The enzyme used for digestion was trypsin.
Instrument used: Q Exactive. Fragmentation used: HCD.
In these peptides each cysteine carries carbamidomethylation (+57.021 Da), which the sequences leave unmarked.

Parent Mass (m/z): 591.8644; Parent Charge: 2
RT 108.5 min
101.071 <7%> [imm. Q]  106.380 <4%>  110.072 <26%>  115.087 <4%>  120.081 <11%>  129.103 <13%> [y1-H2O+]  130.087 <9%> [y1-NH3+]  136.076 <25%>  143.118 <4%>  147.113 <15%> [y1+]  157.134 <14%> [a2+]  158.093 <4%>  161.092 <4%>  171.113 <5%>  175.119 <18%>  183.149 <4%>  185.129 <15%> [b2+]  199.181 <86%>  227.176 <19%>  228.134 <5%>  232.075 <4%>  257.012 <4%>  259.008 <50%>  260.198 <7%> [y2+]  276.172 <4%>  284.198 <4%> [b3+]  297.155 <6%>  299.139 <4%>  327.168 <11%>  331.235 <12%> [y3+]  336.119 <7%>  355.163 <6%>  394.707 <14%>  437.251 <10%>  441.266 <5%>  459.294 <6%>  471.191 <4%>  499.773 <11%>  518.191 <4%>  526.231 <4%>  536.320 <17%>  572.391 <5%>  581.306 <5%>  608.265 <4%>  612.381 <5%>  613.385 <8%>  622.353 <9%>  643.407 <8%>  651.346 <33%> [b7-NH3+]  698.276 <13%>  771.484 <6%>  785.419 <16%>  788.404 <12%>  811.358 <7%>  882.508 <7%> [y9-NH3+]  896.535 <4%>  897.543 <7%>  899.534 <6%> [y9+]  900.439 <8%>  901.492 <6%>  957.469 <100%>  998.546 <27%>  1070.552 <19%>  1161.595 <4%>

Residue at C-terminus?
Lysine, written K.

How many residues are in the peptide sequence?
It has 12 residues.

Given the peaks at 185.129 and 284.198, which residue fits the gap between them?
Between the peaks lies a gap of 99.069, matching valine (V), for which the residue mass is 99.068.

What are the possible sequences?
ALVQQAGLAALK - 0.98

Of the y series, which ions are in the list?
y1, y2, y3 and y9.